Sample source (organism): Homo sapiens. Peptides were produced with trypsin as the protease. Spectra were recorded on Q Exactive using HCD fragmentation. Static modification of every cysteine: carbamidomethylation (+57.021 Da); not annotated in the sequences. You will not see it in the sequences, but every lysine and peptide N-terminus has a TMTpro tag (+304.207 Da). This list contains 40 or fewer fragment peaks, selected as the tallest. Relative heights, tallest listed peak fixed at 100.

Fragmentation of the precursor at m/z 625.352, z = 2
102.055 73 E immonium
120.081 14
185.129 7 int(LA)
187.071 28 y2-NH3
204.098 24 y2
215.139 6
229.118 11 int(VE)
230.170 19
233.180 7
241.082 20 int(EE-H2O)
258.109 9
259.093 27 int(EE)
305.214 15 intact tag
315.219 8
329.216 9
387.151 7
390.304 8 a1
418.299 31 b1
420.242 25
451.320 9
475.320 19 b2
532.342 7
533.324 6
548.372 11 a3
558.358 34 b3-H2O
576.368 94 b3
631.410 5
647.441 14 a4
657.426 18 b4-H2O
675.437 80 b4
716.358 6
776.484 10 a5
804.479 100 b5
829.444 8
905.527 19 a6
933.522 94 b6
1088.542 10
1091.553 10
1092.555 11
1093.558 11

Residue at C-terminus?
Asparagine, N.

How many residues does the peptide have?
Its length is 9 residues.

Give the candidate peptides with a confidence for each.
LGTVEELAN
Confidence: 99%

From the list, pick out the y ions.
y2.